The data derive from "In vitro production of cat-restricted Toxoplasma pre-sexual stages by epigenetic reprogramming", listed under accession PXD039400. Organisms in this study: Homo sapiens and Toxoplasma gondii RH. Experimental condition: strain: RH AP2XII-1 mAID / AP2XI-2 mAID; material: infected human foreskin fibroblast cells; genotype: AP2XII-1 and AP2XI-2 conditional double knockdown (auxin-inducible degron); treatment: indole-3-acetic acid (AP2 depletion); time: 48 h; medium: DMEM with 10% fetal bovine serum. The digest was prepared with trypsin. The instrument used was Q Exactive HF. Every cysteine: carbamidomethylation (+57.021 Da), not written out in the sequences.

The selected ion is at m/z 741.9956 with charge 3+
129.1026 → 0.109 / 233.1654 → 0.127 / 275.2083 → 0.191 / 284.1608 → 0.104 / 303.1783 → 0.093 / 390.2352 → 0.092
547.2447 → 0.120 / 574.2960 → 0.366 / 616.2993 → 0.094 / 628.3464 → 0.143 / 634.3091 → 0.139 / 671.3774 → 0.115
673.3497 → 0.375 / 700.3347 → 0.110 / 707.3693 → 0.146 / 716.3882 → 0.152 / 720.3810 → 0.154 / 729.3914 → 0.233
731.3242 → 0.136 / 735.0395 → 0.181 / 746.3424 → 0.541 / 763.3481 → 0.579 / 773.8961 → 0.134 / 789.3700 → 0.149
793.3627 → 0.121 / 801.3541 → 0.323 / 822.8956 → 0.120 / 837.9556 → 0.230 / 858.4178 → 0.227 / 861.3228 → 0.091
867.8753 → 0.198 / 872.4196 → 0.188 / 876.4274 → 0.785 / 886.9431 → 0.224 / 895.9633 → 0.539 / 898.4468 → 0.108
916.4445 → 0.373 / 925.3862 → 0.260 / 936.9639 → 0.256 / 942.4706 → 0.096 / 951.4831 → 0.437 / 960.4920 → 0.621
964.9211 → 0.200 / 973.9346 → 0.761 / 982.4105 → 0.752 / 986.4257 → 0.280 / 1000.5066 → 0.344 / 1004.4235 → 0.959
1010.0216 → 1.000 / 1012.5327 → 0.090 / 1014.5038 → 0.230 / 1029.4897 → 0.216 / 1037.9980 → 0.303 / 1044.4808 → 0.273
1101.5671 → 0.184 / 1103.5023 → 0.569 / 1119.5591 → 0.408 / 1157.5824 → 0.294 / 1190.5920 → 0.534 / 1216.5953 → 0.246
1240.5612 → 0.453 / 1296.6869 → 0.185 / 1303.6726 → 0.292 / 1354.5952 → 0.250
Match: FLNDDQHNHVEEGDGEVGGR (90%)
Formula: C91H134N30O36
Theoretical neutral mass: 2222.9577 Da
Error: +3.3 ppm
Matched intensity: 27%
Bonds covered: 9 of 19
Observed mass: 2222.965 Da
Peak labels: a2+ = 233.1654, y6+ = 574.2960, y8+ = 746.3424, y15-H2O++ = 801.3541, y16++ = 867.8753, y17++ = 925.3862, y18++ = 982.4105, y10-H2O+ = 986.4257, y10+ = 1004.4235, y11+ = 1103.5023, y12+ = 1240.5612, y13+ = 1354.5952